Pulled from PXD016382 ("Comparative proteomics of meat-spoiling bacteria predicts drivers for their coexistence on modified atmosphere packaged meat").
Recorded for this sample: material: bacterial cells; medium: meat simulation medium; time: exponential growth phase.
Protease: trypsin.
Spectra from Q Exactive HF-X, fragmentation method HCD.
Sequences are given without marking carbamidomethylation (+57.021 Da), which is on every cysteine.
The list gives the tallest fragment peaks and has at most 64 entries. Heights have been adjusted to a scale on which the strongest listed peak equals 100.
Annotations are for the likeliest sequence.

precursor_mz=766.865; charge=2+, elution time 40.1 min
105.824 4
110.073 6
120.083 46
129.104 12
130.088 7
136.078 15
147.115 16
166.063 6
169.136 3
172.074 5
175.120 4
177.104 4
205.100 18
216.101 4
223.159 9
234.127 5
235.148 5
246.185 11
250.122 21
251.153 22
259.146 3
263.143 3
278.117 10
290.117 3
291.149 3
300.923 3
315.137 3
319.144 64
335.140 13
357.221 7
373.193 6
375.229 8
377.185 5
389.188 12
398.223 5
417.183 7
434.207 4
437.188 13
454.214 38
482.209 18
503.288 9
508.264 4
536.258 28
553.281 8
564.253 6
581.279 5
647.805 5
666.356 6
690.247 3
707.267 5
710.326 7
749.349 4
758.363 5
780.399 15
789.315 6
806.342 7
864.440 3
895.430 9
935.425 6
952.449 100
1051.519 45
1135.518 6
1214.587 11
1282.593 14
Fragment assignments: {"y1 +K": 147.115, "y2 +V": 246.185, "y3 +E": 375.229, "y4 +Q": 503.288, "y5 +Y": 666.356, "y6 +N": 780.399, "y7 +D": 895.430, "y8 +G": 952.449, "y9 +V": 1051.519, "y10 +Y": 1214.587, "b2 +FG": 205.100, "b3 +N": 319.144, "b4 +Y": 482.209, "b5 +V": 581.279, "y1-H2O": 129.104, "y1-NH3": 130.088, "y3-H2O": 357.221, "y8-NH3": 935.425, "b5-NH3": 564.253, "a2": 177.104, "a3": 291.149, "a4": 454.214, "a5": 553.281, "int GN": 172.074, "int YV-CO": 235.148, "int NY-CO": 250.122, "int YV": 263.143, "int NY": 278.117, "int GNY": 335.140, "int NYV": 377.185, "int GNYV": 434.207, "Imm-F": 120.083, "Imm-Y": 136.078}
Proposed peptide: FGNYVGDNYQEVK 99%
Molecular formula: C69H97N17O23 | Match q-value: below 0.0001 | Organism: Carnobacterium divergens | Precursor neutral mass: 1531.715 Da